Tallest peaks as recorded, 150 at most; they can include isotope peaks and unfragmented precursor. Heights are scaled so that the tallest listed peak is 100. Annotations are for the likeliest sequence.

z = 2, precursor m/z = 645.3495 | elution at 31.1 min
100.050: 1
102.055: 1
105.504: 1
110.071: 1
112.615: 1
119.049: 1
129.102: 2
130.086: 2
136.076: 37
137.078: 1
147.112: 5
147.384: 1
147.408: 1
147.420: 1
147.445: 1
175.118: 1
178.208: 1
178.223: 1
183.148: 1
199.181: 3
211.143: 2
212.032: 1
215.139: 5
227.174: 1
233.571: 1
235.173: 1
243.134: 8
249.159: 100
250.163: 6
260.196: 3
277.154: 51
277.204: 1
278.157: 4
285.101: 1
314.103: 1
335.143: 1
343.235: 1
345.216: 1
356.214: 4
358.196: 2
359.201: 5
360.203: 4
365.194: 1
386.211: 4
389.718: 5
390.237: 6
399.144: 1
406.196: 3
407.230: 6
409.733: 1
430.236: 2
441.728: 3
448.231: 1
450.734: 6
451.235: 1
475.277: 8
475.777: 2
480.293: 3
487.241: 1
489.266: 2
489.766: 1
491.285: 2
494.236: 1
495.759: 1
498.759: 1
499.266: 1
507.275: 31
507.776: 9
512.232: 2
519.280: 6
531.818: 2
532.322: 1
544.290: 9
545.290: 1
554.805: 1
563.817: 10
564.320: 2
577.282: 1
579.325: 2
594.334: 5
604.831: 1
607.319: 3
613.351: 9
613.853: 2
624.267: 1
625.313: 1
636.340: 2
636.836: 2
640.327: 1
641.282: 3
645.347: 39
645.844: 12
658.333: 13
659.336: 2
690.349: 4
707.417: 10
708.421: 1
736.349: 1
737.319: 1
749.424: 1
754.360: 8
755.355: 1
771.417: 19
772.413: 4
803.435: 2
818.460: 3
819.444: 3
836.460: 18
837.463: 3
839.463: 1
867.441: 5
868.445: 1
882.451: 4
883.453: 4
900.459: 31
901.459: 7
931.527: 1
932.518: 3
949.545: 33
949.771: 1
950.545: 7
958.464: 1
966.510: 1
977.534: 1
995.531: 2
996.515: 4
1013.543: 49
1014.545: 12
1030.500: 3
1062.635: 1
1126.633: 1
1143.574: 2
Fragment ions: [(249.159, "a2"), (277.154, "b2"), (1013.543, "y8"), (645.347, "parent^2"), (136.076, "imm(Y)"), (949.545, "y8-CH4SO"), (507.275, "y8^2"), (900.459, "y7"), (771.417, "y6"), (836.460, "y7-CH4SO"), (658.333, "y5"), (645.844, "parent^2 M+1"), (1014.545, "y8 M+1"), (563.817, "y9^2"), (707.417, "y6-CH4SO"), (544.290, "y4"), (613.351, "parent-CH4SO^2"), (507.776, "y8^2 M+1"), (475.277, "y8-CH4SO^2"), (243.134, "internal-IE"), (950.545, "y8-CH4SO M+1"), (901.459, "y7 M+1"), (519.280, "b4"), (390.237, "b3"), (407.230, "y3"), (450.734, "y7^2"), (250.163, "a2 M+1"), (594.334, "y5-CH4SO"), (215.139, "internal-IE-CO"), (147.112, "y1"), (386.211, "y6^2"), (882.451, "y7-H2O"), (883.453, "y7-H2O M+1"), (278.157, "b2 M+1"), (772.413, "y6 M+1"), (996.515, "y8-NH3"), (356.214, "internal-IIE"), (441.728, "y7-H2O^2"), (199.181, "internal-II-CO"), (480.293, "y4-CH4SO"), (260.196, "y2"), (1030.500, "b8"), (837.463, "y7-CH4SO M+1"), (659.336, "y5 M+1"), (636.836, "parent-NH3^2"), (613.853, "parent-CH4SO^2 M+1"), (636.340, "parent-H2O^2"), (129.102, "y1-H2O"), (512.232, "internal-LNHM[Oxidation]"), (564.320, "y9^2 M+1"), (130.086, "y1-NH3"), (995.531, "y8-H2O"), (491.285, "a4"), (531.818, "y9-CH4SO^2"), (475.777, "y8-CH4SO^2 M+1"), (1143.574, "b9"), (227.174, "internal-II"), (1062.635, "y9-CH4SO"), (451.235, "y7^2 M+1"), (343.235, "y3-CH4SO"), (708.421, "y6-CH4SO M+1"), (285.101, "internal-HM[Oxidation]"), (1126.633, "y9"), (498.759, "y8-NH3^2"), (365.194, "internal-LNH"), (494.236, "internal-ELNH"), (532.322, "y9-CH4SO^2 M+1"), (499.266, "y8-NH3^2 M+1"), (966.510, "b8-CH4SO"), (545.290, "y4 M+1"), (399.144, "internal-NHM[Oxidation]"), (110.071, "imm(H)"), (137.078, "imm(Y) M+1"), (102.055, "imm(E)")]
Candidate sequences:
1. YIIELNHM[Oxidation]IK | 99%
Mods: oxidation on M8
Elemental formula: C59H96N14O16S
Monoisotopic mass: 1288.6849 Da
Precursor error: -0.4 ppm
Order not fixed by the main ion series: none

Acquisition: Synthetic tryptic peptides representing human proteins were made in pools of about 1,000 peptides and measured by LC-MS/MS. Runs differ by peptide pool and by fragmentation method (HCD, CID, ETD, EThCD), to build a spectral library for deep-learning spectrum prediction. The sample: run type: standard; material: synthetic tryptic peptide pool. For these measurements the instrument was Orbitrap Fusion ETD and fragmentation was done by HCD. Sample: chemically synthesised peptides.